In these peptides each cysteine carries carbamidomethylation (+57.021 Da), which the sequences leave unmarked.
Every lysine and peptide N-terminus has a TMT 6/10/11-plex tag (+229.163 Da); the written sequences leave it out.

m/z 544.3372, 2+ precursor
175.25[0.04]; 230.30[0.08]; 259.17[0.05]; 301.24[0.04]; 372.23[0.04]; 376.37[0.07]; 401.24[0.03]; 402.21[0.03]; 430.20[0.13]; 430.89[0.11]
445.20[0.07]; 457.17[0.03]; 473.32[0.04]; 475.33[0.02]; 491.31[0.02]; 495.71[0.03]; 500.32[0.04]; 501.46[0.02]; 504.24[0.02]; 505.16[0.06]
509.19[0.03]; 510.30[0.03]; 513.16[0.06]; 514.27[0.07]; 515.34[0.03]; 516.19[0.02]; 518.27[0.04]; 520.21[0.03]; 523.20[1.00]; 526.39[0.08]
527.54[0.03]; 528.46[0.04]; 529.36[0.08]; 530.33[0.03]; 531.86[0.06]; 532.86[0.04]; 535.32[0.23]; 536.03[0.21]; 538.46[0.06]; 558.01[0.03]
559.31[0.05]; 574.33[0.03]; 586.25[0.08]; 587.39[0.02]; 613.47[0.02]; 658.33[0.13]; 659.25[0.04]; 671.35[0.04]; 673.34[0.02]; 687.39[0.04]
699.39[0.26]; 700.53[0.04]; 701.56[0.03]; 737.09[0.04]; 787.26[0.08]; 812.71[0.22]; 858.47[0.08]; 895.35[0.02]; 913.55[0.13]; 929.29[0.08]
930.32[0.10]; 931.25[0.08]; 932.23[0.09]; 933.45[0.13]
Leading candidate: AEVGILTR, probability 80%; alternatively AEVGLLTR, probability 15%
Mass alone cannot separate the I and L versions.
Observed mass: 1086.660 Da
Fragment annotation (first sequence):
m/z 175.25: y1
m/z 259.17: y2-17
m/z 301.24: b1
m/z 372.23: y3-17
m/z 402.21: a2
m/z 430.20: b2
m/z 529.36: b3
m/z 530.33: b3 M+1
m/z 535.32: p-18(2+)
m/z 559.31: y5
m/z 586.25: b4
m/z 587.39: b4 M+1
m/z 658.33: y6
m/z 659.25: y6 M+1
m/z 699.39: b5
m/z 700.53: b5 M+1
m/z 812.71: b6
m/z 913.55: b7

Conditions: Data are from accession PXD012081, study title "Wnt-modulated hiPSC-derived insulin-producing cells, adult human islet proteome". Organism(s): Homo sapiens. Sample details: run type: fraction series; material: hiPSC-derived pancreatic endocrine cells and adult pancreatic islets (mixed in TMT pool); extract: basic pH reversed-phase peptide fraction. Proteolysis was carried out with trypsin. For these measurements the instrument was Orbitrap Fusion and fragmentation was done by CID. Fragment masses are of low resolution, good to about 0.5 m/z.